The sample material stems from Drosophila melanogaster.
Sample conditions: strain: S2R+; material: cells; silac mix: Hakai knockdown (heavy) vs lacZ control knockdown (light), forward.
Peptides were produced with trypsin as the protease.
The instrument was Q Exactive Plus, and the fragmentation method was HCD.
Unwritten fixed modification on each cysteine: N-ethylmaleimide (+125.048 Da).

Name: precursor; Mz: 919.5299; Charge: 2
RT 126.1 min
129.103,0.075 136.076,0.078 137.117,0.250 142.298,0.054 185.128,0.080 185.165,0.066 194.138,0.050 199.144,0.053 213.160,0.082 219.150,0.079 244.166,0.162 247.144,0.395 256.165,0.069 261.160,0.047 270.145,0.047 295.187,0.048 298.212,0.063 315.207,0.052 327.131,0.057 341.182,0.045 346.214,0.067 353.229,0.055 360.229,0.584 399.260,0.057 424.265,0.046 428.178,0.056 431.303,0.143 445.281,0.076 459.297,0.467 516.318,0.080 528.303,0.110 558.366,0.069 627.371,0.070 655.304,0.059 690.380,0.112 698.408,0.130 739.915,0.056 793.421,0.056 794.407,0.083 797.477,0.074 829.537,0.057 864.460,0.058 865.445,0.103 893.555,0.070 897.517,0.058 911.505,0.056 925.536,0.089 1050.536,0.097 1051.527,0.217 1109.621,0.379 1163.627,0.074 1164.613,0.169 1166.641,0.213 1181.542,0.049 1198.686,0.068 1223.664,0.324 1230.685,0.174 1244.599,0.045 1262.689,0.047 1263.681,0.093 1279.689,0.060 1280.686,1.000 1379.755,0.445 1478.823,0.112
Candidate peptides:
* VFIVVGGGPSGAVAVETIR[+10.0083] (prob. 99%)
PTMs: a heavy SILAC label on R19
Formula: C77[13C]6H138N18[15N]4O24
Calculated mass: 1837.0337 Da
Mass error: +6.3 ppm
Bond coverage: 15 of 18
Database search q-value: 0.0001
Observed mass: 1837.045 Da
What each peak is:
  1280.686 y14
  360.229 b3
  459.297 b4
  1379.755 y15
  247.144 b2
  1109.621 y11
  1223.664 y13
  1166.641 y12
  431.303 a4
  698.408 y6
  690.380 y15²⁺
  1478.823 y16
  528.303 y4
  925.536 y9
  213.160 IV internal
  185.128 y1
  219.150 a2
  797.477 y7
  627.371 y5
  256.165 VVG internal
  558.366 b5
  185.165 IV-CO internal
  298.212 y2
  399.260 y3
  739.915 y16²⁺
  199.144 VV internal
  261.160 FI internal